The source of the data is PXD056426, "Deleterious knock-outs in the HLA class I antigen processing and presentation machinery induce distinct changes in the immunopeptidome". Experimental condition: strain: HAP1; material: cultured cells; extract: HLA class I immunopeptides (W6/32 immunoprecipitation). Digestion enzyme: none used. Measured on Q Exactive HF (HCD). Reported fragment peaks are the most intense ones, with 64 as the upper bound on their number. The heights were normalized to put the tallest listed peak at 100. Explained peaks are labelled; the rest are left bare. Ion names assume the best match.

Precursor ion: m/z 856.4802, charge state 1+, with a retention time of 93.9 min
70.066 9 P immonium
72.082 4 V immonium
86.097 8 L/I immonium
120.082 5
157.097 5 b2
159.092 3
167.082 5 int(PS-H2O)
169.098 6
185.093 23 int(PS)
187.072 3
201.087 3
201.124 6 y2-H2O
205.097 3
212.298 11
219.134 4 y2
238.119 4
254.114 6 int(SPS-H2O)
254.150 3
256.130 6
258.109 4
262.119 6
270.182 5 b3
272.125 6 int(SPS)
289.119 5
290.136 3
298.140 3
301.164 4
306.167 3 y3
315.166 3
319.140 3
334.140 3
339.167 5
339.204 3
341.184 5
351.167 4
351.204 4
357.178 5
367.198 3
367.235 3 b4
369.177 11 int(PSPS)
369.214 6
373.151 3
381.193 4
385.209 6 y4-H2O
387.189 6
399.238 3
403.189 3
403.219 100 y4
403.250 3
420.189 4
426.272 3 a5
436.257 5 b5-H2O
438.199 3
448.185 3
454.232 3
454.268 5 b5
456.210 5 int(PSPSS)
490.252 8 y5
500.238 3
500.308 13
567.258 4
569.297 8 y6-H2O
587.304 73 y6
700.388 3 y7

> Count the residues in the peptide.
Peptide length = 9 residues.

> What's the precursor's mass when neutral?
That works out to 855.473 Da: (m/z − 1.00728) × 1.

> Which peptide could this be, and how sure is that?
VGIPSPSSL
Probability: 85%
Other contenders: VGLPSPSSL (15%)
I/L variants: identical fragment masses.

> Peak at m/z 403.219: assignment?
The peak at m/z 403.219 comes from y4, that is, the last 4 residues (PSSL), charge 1+.

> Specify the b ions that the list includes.
b2, b3, b4 and b5.

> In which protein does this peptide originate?
Protein diaphanous homolog 1 (DIAPH1, O60610), residues 661 to 669; number of other genes with the same peptide: 1.